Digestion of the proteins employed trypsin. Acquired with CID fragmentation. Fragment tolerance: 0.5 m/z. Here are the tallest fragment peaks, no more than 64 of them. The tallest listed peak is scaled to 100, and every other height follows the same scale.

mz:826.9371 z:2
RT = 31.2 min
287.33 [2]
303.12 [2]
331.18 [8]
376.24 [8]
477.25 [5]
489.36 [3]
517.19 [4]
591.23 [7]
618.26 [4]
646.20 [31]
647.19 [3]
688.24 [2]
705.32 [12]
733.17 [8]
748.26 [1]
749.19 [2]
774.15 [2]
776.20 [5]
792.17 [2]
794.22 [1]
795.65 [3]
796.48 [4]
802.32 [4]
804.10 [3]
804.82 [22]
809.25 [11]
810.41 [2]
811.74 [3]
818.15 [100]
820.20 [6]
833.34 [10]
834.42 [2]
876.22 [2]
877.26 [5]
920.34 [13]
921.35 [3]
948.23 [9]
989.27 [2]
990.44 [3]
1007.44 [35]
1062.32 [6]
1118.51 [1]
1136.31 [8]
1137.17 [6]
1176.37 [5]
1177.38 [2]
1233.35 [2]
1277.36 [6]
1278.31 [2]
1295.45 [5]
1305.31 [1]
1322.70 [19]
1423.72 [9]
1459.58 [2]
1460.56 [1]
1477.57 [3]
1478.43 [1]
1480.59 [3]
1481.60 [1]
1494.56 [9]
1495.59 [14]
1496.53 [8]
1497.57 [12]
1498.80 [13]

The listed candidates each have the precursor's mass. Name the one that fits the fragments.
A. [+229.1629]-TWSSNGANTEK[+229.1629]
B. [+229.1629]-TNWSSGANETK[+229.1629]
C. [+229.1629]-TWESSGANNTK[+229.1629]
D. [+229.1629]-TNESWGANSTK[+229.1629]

It's C: [+229.1629]-TWESSGANNTK[+229.1629]. Ion types: b and y; matched: 6 for A, 6 for B, 20 for C and 7 for D.

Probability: 0.99
Explained peaks: 303.12 a1, 331.18 b1, 376.24 y1, 477.25 y2, 489.36 a2, 517.19 b2, 591.23 y3, 618.26 a3, 646.20 b3, 647.19 b3 isotope, 705.32 y4, 733.17 b4, 776.20 y5, 802.32 b5-H2O, 818.15 parent-H2O++, 820.20 b5, 833.34 y6, 834.42 y6 isotope, 877.26 b6, 920.34 y7, 921.35 y7 isotope, 948.23 b7, 989.27 y8-H2O, 990.44 y8-NH3, 1007.44 y8, 1062.32 b8, 1136.31 y9, 1137.17 y9 isotope, 1176.37 b9, 1177.38 b9 isotope, 1277.36 b10, 1278.31 b10 isotope, 1322.70 y10